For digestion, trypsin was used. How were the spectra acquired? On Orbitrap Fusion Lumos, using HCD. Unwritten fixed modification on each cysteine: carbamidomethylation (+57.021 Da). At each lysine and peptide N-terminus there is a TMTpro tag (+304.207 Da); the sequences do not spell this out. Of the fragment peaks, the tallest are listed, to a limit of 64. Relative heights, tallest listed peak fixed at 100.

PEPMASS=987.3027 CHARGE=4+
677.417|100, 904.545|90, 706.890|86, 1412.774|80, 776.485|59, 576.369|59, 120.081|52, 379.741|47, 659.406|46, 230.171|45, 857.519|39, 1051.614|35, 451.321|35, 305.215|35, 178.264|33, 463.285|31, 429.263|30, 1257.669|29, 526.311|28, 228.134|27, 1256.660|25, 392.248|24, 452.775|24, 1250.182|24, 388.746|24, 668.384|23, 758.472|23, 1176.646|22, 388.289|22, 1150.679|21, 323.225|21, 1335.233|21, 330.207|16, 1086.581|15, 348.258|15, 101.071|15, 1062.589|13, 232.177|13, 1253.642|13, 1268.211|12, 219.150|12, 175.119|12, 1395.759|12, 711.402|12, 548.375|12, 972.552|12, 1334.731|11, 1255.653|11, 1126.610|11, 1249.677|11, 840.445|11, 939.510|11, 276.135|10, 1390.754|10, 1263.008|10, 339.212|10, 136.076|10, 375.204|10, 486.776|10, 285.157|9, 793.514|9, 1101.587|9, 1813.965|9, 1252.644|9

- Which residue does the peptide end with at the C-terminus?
  Residue: lysine (K).

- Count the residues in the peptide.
  Peptide length = 26 residues.

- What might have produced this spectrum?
  SALTVQFVQGIFVEKYDPTIEDSYRK (near certain)

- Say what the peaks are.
  677.42: b4+; 904.55: b6+; 706.89: y9++; 1412.77: y9+; 776.49: b5+; 576.37: b3+; 120.08: imm. F; 659.41: b4-H2O+; 857.52: y4+; 1051.61: b7+; 451.32: y1+; 305.22: tag ion; 463.29: b2+; 429.26: y4++; 228.13: int VQ; 392.25: b1+; 1250.18: y15++ 13C; 758.47: b5-H2O+; 1150.68: b8+; 1335.23: y17++ 13C; 101.07: imm. Q; 1395.76: y9-NH3+; 711.40: int KYD; 548.38: a3+; 972.55: y5+; 1334.73: y17++; 1126.61: y13++; 1249.68: y15++; 840.45: int EKYD; 276.14: int QF; 136.08: imm. Y; 375.20: int VQF; 486.78: y5++; 285.16: int VQG; 1101.59: y6+

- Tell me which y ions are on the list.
  y1, y4, y5, y6, y9, y13, y15 and y17.

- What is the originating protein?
  Ras-related protein Rap-1A (Rap1a, P62835), residues 17 to 42; number of other genes with the same peptide: 2.

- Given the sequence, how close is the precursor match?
  The m/z should be 987.3000 in theory, so the error is +2.7 ppm.